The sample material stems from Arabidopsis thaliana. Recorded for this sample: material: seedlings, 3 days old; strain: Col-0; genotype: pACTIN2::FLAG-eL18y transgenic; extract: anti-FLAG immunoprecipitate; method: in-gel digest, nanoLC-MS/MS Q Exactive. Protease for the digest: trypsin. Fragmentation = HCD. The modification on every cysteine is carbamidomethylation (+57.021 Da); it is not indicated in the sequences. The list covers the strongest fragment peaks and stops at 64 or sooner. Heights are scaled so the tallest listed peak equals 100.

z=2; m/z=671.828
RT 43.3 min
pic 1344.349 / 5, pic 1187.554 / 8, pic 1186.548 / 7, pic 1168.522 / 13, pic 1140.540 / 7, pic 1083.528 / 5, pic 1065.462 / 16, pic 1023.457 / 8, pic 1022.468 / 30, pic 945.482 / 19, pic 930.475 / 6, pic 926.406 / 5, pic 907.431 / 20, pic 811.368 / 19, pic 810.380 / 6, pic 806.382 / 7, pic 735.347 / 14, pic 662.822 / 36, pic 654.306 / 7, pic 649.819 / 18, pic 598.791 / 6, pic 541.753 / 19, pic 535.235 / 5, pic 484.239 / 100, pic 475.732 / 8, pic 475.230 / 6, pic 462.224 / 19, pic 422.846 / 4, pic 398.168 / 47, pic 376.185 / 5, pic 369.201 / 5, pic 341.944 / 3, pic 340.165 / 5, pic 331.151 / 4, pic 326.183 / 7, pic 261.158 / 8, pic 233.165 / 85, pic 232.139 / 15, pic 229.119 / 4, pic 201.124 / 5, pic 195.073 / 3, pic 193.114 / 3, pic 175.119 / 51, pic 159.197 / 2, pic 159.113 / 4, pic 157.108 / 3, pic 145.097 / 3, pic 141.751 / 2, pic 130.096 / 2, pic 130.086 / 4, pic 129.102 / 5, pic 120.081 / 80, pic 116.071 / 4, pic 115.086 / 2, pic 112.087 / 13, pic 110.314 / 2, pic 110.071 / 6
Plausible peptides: no confident match